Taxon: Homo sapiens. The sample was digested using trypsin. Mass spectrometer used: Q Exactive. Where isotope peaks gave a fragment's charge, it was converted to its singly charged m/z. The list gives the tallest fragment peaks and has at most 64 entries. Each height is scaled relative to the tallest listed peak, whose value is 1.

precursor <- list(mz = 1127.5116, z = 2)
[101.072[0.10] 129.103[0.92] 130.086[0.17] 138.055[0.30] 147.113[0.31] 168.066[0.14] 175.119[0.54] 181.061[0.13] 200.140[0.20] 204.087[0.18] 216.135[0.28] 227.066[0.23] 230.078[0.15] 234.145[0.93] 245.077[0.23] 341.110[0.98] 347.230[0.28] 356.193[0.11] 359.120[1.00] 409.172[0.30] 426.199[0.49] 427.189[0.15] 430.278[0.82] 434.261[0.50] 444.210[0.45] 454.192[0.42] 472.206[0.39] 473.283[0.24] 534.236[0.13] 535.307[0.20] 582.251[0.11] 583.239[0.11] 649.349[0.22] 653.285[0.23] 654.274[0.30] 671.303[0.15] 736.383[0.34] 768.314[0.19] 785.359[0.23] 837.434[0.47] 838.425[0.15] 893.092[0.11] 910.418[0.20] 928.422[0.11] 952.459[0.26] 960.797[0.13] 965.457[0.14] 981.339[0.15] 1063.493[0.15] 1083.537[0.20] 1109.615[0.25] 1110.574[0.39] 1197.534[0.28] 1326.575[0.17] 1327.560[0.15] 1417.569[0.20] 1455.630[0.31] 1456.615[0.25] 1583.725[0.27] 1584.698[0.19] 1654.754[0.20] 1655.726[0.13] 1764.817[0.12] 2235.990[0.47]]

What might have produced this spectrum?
{"EDNIQAKEENMDTSNTSISK": 0.99}

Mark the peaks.
101.072 is immonium Q, 129.103 is y1-H2O, 130.086 is y1-NH3, 147.113 is y1, 200.140 is internal-AK, 216.135 is y2-H2O, 227.066 is b2-H2O, 230.078 is internal-DN, 234.145 is y2, 245.077 is b2, 341.110 is b3-H2O, 347.230 is y3, 356.193 is internal-NIQ, 359.120 is b3, 434.261 is y4, 444.210 is a4, 454.192 is b4-H2O, 472.206 is b4, 535.307 is y5, 582.251 is b5-H2O, 583.239 is b5-NH3, 649.349 is y6, 653.285 is b6-H2O, 654.274 is b6-NH3, 671.303 is b6, 736.383 is y7, 837.434 is y8, 910.418 is b8-H2O, 952.459 is y9, 1197.534 is y11, 1326.575 is y12, 1417.569 is b12, 1455.630 is y13, 1583.725 is y14, 1654.754 is y15, 1764.817 is y16-H2O

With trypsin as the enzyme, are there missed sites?
1 (after K7).

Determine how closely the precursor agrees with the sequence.
Calculated m/z: 1127.5106; error: +0.9 ppm.